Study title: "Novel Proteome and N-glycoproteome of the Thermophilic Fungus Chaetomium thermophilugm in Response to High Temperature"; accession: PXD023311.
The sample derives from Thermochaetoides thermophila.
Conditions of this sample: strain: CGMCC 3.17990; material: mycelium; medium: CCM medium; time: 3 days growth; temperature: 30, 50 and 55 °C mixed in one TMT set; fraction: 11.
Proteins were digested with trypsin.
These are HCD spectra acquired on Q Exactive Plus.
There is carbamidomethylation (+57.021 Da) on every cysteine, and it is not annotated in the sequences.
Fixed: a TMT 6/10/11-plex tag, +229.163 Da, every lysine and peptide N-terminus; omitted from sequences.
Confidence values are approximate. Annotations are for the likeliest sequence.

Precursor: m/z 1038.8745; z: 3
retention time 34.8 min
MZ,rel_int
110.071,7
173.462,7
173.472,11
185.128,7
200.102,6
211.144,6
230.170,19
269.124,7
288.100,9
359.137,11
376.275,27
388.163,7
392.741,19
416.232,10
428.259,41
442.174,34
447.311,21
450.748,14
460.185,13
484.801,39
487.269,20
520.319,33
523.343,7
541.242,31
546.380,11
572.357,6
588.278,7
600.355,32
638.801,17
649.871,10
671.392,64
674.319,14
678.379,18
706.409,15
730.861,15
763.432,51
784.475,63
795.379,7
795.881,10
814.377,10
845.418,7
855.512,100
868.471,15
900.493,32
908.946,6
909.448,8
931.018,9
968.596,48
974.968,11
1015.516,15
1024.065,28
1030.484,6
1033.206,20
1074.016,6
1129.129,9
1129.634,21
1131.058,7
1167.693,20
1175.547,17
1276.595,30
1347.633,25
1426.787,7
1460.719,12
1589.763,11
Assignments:
855.512: b7
671.392: b5
784.475: b6
763.432: y5
968.596: b8
900.493: y6
600.355: b4
1276.595: y9
376.275: y1
1347.633: y10
447.311: y2
1033.206: p-NH3+++
1167.693: b10
487.269: b3
230.170: cleaved tag
638.801: y9++
1175.547: y8
1015.516: y7
730.861: y11++
706.409: y4
674.319: y10++
450.748: y6++
1460.719: y11
546.380: y3
1589.763: y12
416.232: b2
795.881: y12++ iso1
909.448: y15++ iso1
388.163: int. AQMG
588.278: y8++
185.128: int. AI
795.379: y12++
110.071: imm(H)
1426.787: b13
200.102: int. AQ
572.357: a4
1074.016: y18++
908.946: y15++
Top hit: GEAIAIAIAQMGAVELATCDHGCVAK (99%)
Mods: only the fixed ones | Theoretical neutral mass: 3113.6077 Da | Backbone bonds with an ion: 22 of 25 | Source protein: H/ACA ribonucleoprotein complex subunit CBF5 (CBF5, G0SGK0) | Residues: 323-348 | Species: Chaetomium thermophilum | Observed mass: 3113.602 Da